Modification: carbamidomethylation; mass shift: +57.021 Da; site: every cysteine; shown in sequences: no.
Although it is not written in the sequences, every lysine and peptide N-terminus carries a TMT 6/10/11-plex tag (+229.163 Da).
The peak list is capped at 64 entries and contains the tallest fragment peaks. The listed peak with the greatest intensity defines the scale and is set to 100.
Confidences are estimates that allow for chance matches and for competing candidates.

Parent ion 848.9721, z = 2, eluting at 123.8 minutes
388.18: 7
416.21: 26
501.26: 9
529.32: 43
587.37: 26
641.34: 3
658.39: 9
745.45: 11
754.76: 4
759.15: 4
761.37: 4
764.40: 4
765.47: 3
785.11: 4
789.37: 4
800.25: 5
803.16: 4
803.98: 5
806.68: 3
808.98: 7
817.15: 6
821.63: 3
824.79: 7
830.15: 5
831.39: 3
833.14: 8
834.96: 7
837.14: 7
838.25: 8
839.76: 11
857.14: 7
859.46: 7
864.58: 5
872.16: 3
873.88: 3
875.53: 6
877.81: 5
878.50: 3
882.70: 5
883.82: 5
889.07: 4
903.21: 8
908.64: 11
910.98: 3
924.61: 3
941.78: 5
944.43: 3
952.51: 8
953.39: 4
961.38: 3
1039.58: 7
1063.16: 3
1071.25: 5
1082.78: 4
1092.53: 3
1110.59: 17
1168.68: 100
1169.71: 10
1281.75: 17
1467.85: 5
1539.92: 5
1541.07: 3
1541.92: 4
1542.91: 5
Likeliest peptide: WLPYYSAPNK
Est. probability: 99%
Mods: only the fixed ones
Precursor mass error: -5.5 ppm
Intensity explained: 60%
Cleavages seen: 6 of 9
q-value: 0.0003
Protein match: Papilin (PAPLN, O95428)
Observed mass: 1695.930 Da
Assignments:
388.18	a1
416.21	b1
501.26	a2
529.32	b2
587.37	y3
658.39	y4
745.45	y5
761.37	a4
789.37	b4
839.76	prec-H2O 2+
908.64	y6
952.51	b5
953.39	b5 M+1
1039.58	b6
1092.53	b7-H2O
1110.59	b7
1168.68	y8
1169.71	y8 M+1
1281.75	y9

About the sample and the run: The sample is from Homo sapiens. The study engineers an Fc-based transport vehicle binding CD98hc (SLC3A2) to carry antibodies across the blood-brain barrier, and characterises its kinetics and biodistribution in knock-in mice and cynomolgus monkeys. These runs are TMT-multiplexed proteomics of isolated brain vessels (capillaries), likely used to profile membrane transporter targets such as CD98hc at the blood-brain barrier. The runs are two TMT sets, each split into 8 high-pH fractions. Digestion enzyme: trypsin. The peptide ions were fragmented by CID; the mass spectrometer was Orbitrap Fusion. Fragments were measured at unit resolution, so match them within 0.5 m/z.